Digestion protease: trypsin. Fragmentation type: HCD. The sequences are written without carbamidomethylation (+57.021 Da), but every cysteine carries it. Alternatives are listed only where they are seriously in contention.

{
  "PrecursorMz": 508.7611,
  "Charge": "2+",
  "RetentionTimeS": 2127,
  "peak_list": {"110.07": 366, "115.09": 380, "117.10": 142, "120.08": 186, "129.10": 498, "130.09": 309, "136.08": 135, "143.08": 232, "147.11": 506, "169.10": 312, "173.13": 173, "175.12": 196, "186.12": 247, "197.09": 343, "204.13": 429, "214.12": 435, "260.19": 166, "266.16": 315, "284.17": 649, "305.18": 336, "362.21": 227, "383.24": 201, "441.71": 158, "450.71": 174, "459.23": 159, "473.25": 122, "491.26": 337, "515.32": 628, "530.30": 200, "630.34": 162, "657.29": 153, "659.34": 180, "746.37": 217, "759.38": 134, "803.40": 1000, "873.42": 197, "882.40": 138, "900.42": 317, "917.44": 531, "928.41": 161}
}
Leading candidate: VNGSEFVHK
Estimated probability: 99%
Monoisotopic mass: 1015.5087 Da
Error: -1.0 ppm
Intensity explained: 58%
Cleavages seen: 8 of 8
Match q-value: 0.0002
Order taken from the database: none
Peak assignments:
110.07,imm(H)
120.08,imm(F)
129.10,y1-H2O
130.09,y1-NH3
147.11,y1
186.12,a2
197.09,b2-NH3
214.12,b2
266.16,y2-H2O
284.17,y2
383.24,y3
450.71,y8-NH3++
459.23,y8++
530.30,y4
659.34,y5
746.37,y6
803.40,y7
900.42,y8-NH3
917.44,y8